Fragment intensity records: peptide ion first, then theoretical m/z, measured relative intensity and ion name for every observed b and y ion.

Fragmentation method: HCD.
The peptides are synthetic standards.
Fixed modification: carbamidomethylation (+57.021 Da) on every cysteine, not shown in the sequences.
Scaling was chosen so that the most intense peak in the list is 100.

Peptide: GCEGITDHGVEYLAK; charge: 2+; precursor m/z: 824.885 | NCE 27
147.113 27 y1
218.059 33 b2
218.150 47 y2
331.234 20 y3
347.102 13 b3
404.123 27 b4
494.297 27 y4
517.208 13 b5
566.785 20 y10(2+)
623.340 20 y5
651.838 53 y12(2+)
659.772 13 b12(2+)
716.359 47 y13(2+)
751.833 13 b14(2+)
779.430 40 y7
796.375 13 y14(2+)
870.341 27 b8
916.489 40 y8
1026.431 13 b10
1031.516 33 y9
1132.563 100 y10
1155.474 27 b11
1245.647 13 y11
1302.669 27 y12
1318.537 33 b12
1431.621 53 b13
1502.658 33 b14

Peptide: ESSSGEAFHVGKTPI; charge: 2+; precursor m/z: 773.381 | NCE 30
217.082 8 b2
229.155 100 y2
304.114 2 b3
330.202 11 y3
515.319 7 y5
614.387 3 y6
659.307 7 b13(2+)
665.344 9 y13(2+)
707.833 3 b14(2+)
751.446 7 y7
898.515 3 y8
932.374 6 b9
969.552 4 y9
1031.443 8 b10
1088.464 2 b11
1155.616 3 y11
1216.559 8 b12
1317.607 7 b13

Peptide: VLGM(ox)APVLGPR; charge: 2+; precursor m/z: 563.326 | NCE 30
175.119 7 y1
213.160 26 b2
270.181 16 b3
272.172 2 y2
319.703 8 y6(2+)
329.193 17 y3
355.221 4 y7(2+)
417.217 6 b4
428.739 8 y8(2+)
442.277 10 y4
457.250 6 y9(2+)
488.254 4 b5
513.792 12 y10(2+)
541.346 4 y5
585.307 5 b6
638.398 97 y6
684.375 2 b7
709.436 58 y7
856.471 9 y8
913.492 100 y9
1026.576 8 y10

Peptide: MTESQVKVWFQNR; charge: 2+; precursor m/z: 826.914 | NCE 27
175.119 17 y1
564.289 33 y4
577.229 33 b5
646.349 33 y10(2+)
676.297 17 b6
710.870 33 y11(2+)
750.368 83 y5
849.437 83 y6
903.460 50 b8
977.532 100 y7
1076.600 50 y8

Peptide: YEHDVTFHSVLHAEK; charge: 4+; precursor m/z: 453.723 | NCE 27
147.113 25 y1
242.629 9 y4(2+)
273.103 3 b4(2+)
276.155 9 y2
293.113 26 b2
299.171 2 y5(2+)
307.503 30 y8(3+)
347.193 33 y3
356.526 10 y9(3+)
390.208 3 y10(3+)
392.222 26 y7(2+)
423.231 9 y11(3+)
430.172 9 b3
460.751 54 y8(2+)
461.574 7 y12(3+)
484.251 22 y4
489.233 10 b12(3+)
507.260 100 y13(3+)
512.913 2 b13(3+)
515.225 7 b8(2+)
534.285 15 y9(2+)
545.199 16 b4
550.274 18 y14(3+)
555.927 6 b14(3+)
558.741 6 b9(2+)
584.809 24 y10(2+)
597.336 23 y5
608.275 10 b10(2+)
634.343 7 y11(2+)
644.267 13 b5
664.817 13 b11(2+)
691.857 13 y12(2+)
696.404 11 y6
745.315 12 b6
783.436 33 y7
892.384 11 b7

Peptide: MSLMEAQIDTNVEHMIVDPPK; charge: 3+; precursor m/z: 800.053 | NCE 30
147.113 2 y1
219.080 10 b2
244.166 11 y2
332.164 16 b3
341.218 100 y3
456.245 2 y4
555.314 1 y5
690.353 2 y12(2+)
747.867 5 y13(2+)
804.409 8 y14(2+)
868.438 5 y15(2+)
903.956 12 y16(2+)
936.497 2 y8
968.478 9 y17(2+)
1033.998 7 y18(2+)
1065.540 6 y9
1090.540 5 y19(2+)
1379.699 2 y12
1494.726 2 y13

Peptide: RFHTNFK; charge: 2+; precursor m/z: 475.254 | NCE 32
147.113 59 y1
271.645 17 b4(2+)
294.181 55 y2
304.177 12 b2
328.667 100 b5(2+)
402.201 23 b6(2+)
408.224 16 y3
441.236 41 b3
509.272 18 y4
542.283 19 b4
646.331 7 y5
656.326 97 b5
793.399 6 y6
803.395 37 b6

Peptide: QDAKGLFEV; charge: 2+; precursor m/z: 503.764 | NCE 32
118.086 100 y1
244.093 14 b2
247.129 13 y2
315.130 11 b3
380.703 4 b7(2+)
394.197 7 y3
443.225 4 b4
445.224 14 b8(2+)
500.246 6 b5
613.330 14 b6
692.398 7 y6
760.399 14 b7
763.435 24 y7
878.462 10 y8
889.441 14 b8

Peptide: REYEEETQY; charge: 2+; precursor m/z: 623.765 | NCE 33
182.081 37 y1
286.151 6 b2
310.140 8 y2
354.153 2 b5(2+)
411.187 3 y3
418.675 2 b6(2+)
449.214 14 b3
469.199 12 b7(2+)
578.257 41 b4
707.299 66 b5
836.342 100 b6
937.390 34 b7
1065.448 30 b8

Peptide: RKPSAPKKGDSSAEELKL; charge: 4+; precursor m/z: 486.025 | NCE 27
132.102 58 y1
260.197 42 y2
270.666 17 b5(2+)
355.877 33 b10(3+)
373.281 33 y3
384.888 17 b11(3+)
413.898 33 b12(3+)
437.577 58 b13(3+)
467.924 8 y13(3+)
480.592 75 b14(3+)
502.324 25 y4
523.606 100 b15(3+)
533.312 17 b10(2+)
540.325 25 b5
561.300 33 b16(3+)
576.828 17 b11(2+)
603.999 17 b17(3+)
620.344 33 b12(2+)
631.366 50 y5
655.862 33 b13(2+)
701.383 25 y13(2+)
702.403 33 y6
720.384 25 b14(2+)
784.905 67 b15(2+)
841.447 25 b16(2+)